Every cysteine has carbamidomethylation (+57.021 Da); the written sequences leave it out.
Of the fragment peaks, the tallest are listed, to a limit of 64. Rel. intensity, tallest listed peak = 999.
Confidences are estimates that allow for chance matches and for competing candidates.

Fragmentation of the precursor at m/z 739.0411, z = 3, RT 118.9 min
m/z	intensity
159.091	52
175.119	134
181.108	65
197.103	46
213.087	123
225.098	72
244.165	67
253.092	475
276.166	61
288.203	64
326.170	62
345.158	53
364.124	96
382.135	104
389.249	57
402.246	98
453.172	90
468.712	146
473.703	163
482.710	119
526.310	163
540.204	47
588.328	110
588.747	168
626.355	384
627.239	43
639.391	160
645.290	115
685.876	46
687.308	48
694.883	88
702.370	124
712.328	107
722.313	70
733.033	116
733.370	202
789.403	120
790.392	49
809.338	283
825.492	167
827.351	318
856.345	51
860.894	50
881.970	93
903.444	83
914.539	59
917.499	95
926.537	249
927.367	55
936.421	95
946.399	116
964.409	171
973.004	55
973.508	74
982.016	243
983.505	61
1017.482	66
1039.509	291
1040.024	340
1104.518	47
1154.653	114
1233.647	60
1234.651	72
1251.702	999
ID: HDEASSLSHPDLTSVIHLTR (firm, 99%)
Chemical formula: C94H151N29O33; Mass error: -0.6 ppm; Backbone bonds with an ion: 16 of 19; From protein: Midasin (MDN1, Q9NU22); Order not shown by the fragments: H1-D2, L7-S8, S14-V15
Peak labels: y1 at 175.119; int(PD) at 213.087; a2 at 225.098; b2 at 253.092; y2 at 276.166; int(PDL) at 326.170; b3-H2O at 364.124; b3 at 382.135; y3 at 389.249; b4 at 453.172; b9-H2O²⁺ at 473.703; b9²⁺ at 482.710; y4 at 526.310; b5 at 540.204; b11²⁺ at 588.747; y11²⁺ at 626.355; b6 at 627.239; y5 at 639.391; b12²⁺ at 645.290; y12-H2O²⁺ at 685.876; y12²⁺ at 694.883; b7-H2O at 722.313; precursor-H2O³⁺ at 733.033; precursor-NH3³⁺ at 733.370; b8-H2O at 809.338; y7 at 825.492; b8 at 827.351; y16²⁺ at 881.970; y17²⁺ at 917.499; y8 at 926.537; a9 at 936.421; b9-H2O at 946.399; b9 at 964.409; y18-H2O²⁺ at 973.004; y18-NH3²⁺ at 973.508; y18²⁺ at 982.016; y10 at 1154.653; y11 at 1251.702

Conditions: Taxon: Homo sapiens. Recorded for this sample: strain: K562; treatment: none (nuclear proteome); extract: nuclear extract, FASP digest; method: label-free, SAX fractionation; fraction: SAX pH 6. Digest: trypsin. Fragmentation | HCD.